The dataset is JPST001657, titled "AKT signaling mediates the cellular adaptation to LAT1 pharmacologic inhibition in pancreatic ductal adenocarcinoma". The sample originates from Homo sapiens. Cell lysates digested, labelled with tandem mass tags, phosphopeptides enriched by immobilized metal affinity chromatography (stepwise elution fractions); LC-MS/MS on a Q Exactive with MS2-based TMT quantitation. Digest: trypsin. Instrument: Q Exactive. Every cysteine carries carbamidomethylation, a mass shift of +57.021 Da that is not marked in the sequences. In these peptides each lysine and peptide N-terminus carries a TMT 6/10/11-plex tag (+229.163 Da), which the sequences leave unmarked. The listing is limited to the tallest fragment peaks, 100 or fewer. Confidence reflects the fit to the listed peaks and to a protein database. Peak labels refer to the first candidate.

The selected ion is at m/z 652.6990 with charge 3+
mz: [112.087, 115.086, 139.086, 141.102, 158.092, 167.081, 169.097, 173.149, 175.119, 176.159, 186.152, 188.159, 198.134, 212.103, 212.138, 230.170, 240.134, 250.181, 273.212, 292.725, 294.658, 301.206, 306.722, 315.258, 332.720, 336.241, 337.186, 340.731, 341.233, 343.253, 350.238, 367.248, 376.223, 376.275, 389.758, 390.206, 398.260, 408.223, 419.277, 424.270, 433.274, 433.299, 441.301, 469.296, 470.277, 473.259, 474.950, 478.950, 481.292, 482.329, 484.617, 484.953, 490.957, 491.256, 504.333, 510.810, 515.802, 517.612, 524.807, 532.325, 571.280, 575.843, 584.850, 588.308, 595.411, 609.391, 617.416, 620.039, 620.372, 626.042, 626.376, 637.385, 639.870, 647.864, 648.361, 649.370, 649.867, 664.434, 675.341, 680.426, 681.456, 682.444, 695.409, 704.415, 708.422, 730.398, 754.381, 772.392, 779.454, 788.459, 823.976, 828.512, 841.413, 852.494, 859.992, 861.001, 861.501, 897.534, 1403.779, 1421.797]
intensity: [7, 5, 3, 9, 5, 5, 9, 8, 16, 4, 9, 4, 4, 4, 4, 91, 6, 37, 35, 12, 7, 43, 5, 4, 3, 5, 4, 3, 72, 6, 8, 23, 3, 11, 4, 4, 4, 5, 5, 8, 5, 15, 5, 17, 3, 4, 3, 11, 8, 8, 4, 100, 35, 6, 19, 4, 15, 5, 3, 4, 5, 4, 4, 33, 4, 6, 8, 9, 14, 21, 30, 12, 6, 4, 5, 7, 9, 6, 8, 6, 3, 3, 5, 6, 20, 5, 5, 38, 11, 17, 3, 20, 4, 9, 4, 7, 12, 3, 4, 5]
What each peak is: 376.275: y1 | 433.299: y2 | 504.333: y3 | 617.416: y4 | 828.512: y6 | 301.206: b1 | 398.260: b2 | 469.296: b3 | 637.385: b5 | 708.422: b6 | 481.292: b8^2+ | 897.534: y7-H3PO4 | 575.843: y9-H3PO4^2+ | 695.409: y12-H3PO4^2+ | 779.454: y14-H3PO4^2+ | 515.802: b9-H3PO4^2+ | 273.212: a1 | 441.301: a3 | 609.391: a5 | 680.426: a6 | 620.039: parent-H3PO4^3+ | 240.134: internal-APA | 337.186: internal-PAPA | 408.223: internal-PAPAA | 112.087: imm. R-NH3 | 230.170: tag ion | 620.372: parent-H3PO4^3+ isotope
Putative peptide: APAPAAPRS[+79.9663]PNLAGK (prob. 99%)
PTMs: phosphorylation on S9
Chemical formula: C78[13C]8H145N22[15N]2O25P
Theoretical neutral mass: 1955.0759 Da
Precursor mass error: -0.4 ppm
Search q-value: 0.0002
Protein: Microtubule cross-linking factor 1 (MTCL1, Q9Y4B5)
Position in protein: 69-83
Taxon: Homo sapiens
Observed mass: 1955.075 Da
Order not fixed by the main ion series: P4-A5, P7-R8, P10-N11